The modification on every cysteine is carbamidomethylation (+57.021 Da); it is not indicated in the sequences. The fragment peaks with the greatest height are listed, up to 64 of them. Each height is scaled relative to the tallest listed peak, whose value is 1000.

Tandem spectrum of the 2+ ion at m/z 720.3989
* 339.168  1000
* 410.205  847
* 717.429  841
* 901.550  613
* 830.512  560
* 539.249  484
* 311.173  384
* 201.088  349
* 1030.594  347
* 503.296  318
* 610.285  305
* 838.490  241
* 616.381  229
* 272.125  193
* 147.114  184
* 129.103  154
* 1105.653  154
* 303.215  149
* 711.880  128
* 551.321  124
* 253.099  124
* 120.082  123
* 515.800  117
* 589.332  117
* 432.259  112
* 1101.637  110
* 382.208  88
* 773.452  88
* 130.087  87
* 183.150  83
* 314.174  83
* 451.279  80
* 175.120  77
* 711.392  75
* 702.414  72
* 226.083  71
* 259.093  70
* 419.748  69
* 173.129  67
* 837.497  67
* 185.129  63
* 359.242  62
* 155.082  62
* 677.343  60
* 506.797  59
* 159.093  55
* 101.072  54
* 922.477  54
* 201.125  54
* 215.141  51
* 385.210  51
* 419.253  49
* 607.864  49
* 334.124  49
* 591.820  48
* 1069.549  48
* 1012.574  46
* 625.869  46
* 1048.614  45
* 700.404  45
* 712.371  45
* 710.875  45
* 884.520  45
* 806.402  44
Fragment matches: 101.072: Q immonium, 129.103: y1-H2O, 130.087: y1-NH3, 147.114: y1, 185.129: int. LA, 201.088: int. AE, 215.141: int. IT, 226.083: b2, 272.125: int. AEA, 303.215: y2, 311.173: a3, 314.174: int. LAE, 339.168: b3, 382.208: a4, 385.210: int. LAEA, 410.205: b4, 432.259: y3, 451.279: y8^2+, 503.296: y4, 506.797: y9-H2O^2+, 515.800: y9^2+, 539.249: b5, 551.321: y10^2+, 607.864: y11^2+, 610.285: b6, 616.381: y5, 700.404: y6-NH3, 711.392: precursor-H2O^2+, 711.880: precursor-NH3^2+, 717.429: y6, 806.402: b8-H2O, 830.512: y7, 884.520: y8-NH3, 901.550: y8, 1012.574: y9-H2O, 1030.594: y9, 1101.637: y10
Putative peptide: [-17.0265]-QNLAEAITLAERK (99%)
Mods: cyclisation to pyroglutamate on the N-terminus
Molecular formula: C62H106N18O21
Theoretical neutral mass: 1438.7780 Da
Backbone bonds with an ion: 11 of 12
Taxon: Homo sapiens
Measured neutral mass: 1438.783 Da

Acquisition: Source organism: Homo sapiens. The protein sample was treated with trypsin for digestion. Peptides were fragmented with HCD.